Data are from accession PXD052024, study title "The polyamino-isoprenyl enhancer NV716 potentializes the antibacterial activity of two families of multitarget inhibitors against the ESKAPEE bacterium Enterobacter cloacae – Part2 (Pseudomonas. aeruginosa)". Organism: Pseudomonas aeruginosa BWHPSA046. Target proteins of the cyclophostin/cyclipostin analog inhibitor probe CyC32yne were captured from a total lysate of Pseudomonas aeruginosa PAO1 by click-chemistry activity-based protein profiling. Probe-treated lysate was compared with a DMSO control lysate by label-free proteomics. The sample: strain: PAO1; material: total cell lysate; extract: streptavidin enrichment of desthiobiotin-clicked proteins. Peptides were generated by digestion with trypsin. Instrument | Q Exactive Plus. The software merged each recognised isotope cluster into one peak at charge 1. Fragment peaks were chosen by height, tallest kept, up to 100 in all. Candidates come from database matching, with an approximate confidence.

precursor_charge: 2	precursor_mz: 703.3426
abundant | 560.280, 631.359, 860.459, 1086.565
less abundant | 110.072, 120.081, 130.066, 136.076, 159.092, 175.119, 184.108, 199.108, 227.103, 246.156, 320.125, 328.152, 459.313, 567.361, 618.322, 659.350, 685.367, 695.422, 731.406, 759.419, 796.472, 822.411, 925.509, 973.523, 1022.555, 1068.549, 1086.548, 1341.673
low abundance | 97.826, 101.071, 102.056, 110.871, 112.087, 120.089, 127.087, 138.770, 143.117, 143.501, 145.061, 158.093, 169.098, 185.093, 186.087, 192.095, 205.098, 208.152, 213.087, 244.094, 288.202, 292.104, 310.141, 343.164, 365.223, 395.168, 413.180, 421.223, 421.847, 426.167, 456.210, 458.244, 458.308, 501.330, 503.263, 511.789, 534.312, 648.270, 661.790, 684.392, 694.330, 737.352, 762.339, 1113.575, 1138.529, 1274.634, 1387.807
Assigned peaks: 631.359 is y5, 1086.565 is y9, 175.119 is y1, 120.081 is immonium F, 567.361 is y5-CH4SO, 759.419 is y6, 320.125 is b3, 1068.549 is y9-H2O, 328.152 is int. PET, 796.472 is y7-CH4SO, 695.422 is y6-CH4SO, 925.509 is y8-CH4SO, 158.093 is y1-NH3, 421.223 is y3, 101.071 is immonium Q, 456.210 is int. PETQ, 310.141 is int. PET-H2O, 205.098 is b2, 102.056 is immonium E, 112.087 is immonium R-NH3, 534.312 is y4
Putative peptide: FGDPETQPIM[Oxidation]VR
Assignment confidence: high
Modifications: oxidation on M10; Chemical formula: C61H96N16O20S; Theoretical neutral mass: 1404.6708 Da; Share of listed intensity explained: 38%; Bond coverage: 7 of 11; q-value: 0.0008; Residues the ladder does not order: F1-G2, P4-T6, M10-V11